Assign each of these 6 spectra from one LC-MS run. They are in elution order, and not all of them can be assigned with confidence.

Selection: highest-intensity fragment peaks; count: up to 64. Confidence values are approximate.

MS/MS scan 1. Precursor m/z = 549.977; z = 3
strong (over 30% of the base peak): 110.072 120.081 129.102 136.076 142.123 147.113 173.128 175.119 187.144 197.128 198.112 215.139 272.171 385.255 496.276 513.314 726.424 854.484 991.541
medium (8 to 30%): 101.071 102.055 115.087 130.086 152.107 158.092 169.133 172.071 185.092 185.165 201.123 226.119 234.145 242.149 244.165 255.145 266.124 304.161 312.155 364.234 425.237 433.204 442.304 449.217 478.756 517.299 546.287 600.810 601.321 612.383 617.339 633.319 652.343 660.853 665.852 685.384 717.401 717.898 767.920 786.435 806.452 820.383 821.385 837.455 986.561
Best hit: ITLSK[Glutaryl]HQNVQLPR (confidence 90%)
Source protein: Polypyrimidine tract-binding protein 1 (PTBP1, P26599); Measured neutral mass: 1646.909 Da; Order taken from the database: none
Identified fragments: imm. Q (101.071) | imm. H (110.072) | y1-NH3 (158.092) | internal-LS-CO (173.128) | y1 (175.119) | a2 (187.144) | b2-H2O (197.128) | internal-LS (201.123) | b2 (215.139) | internal-QL (242.149) | y2-NH3 (255.145) | internal-HQ (266.124) | y2 (272.171) | y3 (385.255) | y8(2+) (496.276) | y4 (513.314) | y5 (612.383) | y9(2+) (617.339) | y10-NH3(2+) (652.343) | y10(2+) (660.853) | y11(2+) (717.401) | y11(2+) iso1 (717.898) | y6 (726.424) | y12(2+) (767.920) | y7-NH3 (837.455) | y7 (854.484) | y8 (991.541)

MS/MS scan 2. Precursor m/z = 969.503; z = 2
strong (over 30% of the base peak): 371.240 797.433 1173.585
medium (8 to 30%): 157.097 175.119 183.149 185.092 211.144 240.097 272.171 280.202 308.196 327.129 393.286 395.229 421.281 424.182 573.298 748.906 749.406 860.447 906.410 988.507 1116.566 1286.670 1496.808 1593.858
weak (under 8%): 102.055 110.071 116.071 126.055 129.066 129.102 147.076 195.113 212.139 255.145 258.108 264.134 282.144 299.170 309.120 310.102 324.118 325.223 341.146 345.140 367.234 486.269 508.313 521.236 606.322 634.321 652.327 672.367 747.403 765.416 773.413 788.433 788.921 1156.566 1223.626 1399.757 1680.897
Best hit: unknown
Measured neutral mass: 1936.991 Da

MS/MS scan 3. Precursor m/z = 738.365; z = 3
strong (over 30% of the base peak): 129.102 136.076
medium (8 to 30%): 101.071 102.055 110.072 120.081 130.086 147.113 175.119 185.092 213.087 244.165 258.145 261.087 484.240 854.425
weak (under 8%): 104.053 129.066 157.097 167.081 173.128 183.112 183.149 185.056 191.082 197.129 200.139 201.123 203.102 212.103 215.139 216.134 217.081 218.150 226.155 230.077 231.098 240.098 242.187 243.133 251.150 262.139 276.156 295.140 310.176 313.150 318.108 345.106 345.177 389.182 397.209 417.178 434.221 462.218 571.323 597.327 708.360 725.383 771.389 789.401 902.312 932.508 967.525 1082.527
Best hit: SKELTTEIDNN[Deamidated]IEQISSYK (confidence 65%) or SKELTTEIDN[Deamidated]NIEQISSYK (confidence 25%)
Source protein: Keratin, type I cytoskeletal 10 (KRT10, P13645); Measured neutral mass: 2212.073 Da
Identified fragments (first sequence): imm. Q (101.071) | imm. E (102.055) | y1-H2O (129.102) | y1-NH3 (130.086) | imm. Y (136.076) | y1 (147.113) | b2 (216.134) | y2 (310.176) | internal-DNN[Deamidated] (345.106) | b3 (345.177) | y3 (397.209) | y4 (484.240) | y5 (597.327) | y6-NH3 (708.360) | y6 (725.383) | b7-H2O (771.389) | b7 (789.401) | y7 (854.425) | y9 (1082.527)

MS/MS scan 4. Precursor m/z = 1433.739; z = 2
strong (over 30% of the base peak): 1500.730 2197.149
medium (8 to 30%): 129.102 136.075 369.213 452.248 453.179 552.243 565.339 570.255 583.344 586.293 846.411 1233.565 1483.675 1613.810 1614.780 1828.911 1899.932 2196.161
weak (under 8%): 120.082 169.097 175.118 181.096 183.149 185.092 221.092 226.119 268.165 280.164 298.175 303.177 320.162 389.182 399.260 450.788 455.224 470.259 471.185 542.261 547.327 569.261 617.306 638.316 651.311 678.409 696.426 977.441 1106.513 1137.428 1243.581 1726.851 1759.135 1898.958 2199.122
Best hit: VSYYGVPSLATLIPGIQQMPYPQGER selected as M+2 (confidence 90%)
Source protein: Nucleus accumbens-associated protein 2 (NACC2, Q96BF6); Measured neutral mass: 2865.463 Da (M+2 peak); Order taken from the database: V1-G5, P7-L9, A10-L12, P14-I16, P20-Y21, P22-E25
Identified fragments: imm. Y (136.075) | b2-H2O (169.097) | y1 (175.118) | internal-PS (185.092) | internal-YG (221.092) | internal-PQ (226.119) | internal-IPG (268.165) | internal-PSL-H2O (280.164) | internal-PSL (298.175) | internal-YGV (320.162) | internal-PSLA (369.213) | internal-YPQ (389.182) | internal-LATL (399.260) | internal-PSLAT (470.259) | internal-SYYG (471.185) | a5 (542.261) | b5-H2O (552.243) | y5-NH3 (569.261) | b5 (570.255) | internal-PSLATL (583.344) | y5 (586.293) | b6-H2O (651.311) | y7 (846.411) | y8 (977.441) | y10 (1233.565) | y13 (1500.730) | y14 (1613.810) | y17 (1898.958) | y20 (2196.161) | y20 iso1 (2197.149)

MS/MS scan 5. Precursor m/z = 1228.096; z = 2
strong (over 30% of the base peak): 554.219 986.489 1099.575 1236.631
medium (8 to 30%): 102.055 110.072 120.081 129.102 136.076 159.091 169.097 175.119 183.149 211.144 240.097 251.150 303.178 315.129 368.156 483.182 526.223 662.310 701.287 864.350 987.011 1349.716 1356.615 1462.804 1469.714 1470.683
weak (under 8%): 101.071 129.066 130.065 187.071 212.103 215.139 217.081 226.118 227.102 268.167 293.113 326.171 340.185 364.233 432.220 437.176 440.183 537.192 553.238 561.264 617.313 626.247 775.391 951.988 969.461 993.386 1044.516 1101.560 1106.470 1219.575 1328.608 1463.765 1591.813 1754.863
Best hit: EQQN[Ammonia-loss]AFYEILHLPNLTEEQR (confidence 70%) or something else (confidence 30%)
Measured neutral mass: 2454.177 Da
Identified fragments: imm. Q (101.071) | a1 (102.055) | imm. H (110.072) | imm. F (120.081) | imm. Y (136.076) | y1 (175.119) | internal-LP-CO (183.149) | internal-LP (211.144) | internal-PN (212.103) | internal-LT (215.139) | b2-H2O (240.097) | internal-LH (251.150) | internal-YE (293.113) | y2 (303.178) | internal-ILH (364.233) | b3-H2O (368.156) | y3 (432.220) | internal-FYE (440.183) | b4 (483.182) | a5 (526.223) | b5-NH3 (537.192) | b5 (554.219) | y4 (561.264) | y5 (662.310) | b6 (701.287) | y6 (775.391) | b7 (864.350) | y8-NH3 (969.461) | y8 (986.489) | y16(2+) (987.011) | b8 (993.386) | y9 (1099.575) | b9 (1106.470) | b10 (1219.575) | y10 (1236.631) | y11 (1349.716) | b11 (1356.615) | y12 (1462.804) | b12 (1469.714)

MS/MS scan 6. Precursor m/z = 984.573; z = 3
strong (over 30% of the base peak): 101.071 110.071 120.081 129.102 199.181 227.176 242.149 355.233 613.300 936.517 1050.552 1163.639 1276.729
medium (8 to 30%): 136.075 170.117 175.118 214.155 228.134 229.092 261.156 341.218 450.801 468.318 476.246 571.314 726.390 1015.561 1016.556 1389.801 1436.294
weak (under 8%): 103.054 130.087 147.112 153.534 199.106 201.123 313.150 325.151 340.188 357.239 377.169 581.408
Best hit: ILQLLNNLGPSASLQLLLNPLLHGSAGGK (confidence 99%)
Source protein: Ribonucleoprotein PTB-binding 1 (RAVER1, Q8IY67); Measured neutral mass: 2950.697 Da; Order taken from the database: N6-L8, G9-Q15, P20-L21, G24-A26
Identified fragments: imm. Q (101.071) | imm. H (110.071) | y1-H2O (129.102) | y1-NH3 (130.087) | y1 (147.112) | a2 (199.181) | internal-SL (201.123) | internal-LQ-CO (214.155) | b2 (227.176) | internal-LN (228.134) | internal-NN (229.092) | internal-LQ (242.149) | y3 (261.156) | internal-GPSA (313.150) | internal-LLN (341.218) | b3 (355.233) | b4 (468.318) | y6 (476.246) | b5 (581.408) | y7 (613.300) | y8 (726.390) | y10 (936.517) | y21(2+) (1015.561) | y11 (1050.552) | y12 (1163.639) | y13 (1276.729) | y14 (1389.801)

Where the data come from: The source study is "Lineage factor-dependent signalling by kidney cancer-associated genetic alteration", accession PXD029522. Origin (species): Homo sapiens. Experimental condition: material: cells; health: clear cell renal cell carcinoma; treatment: anti-PAX8 pull-down. Cleavage enzyme: trypsin. Instrument used: Q Exactive. Fragmentation used: HCD.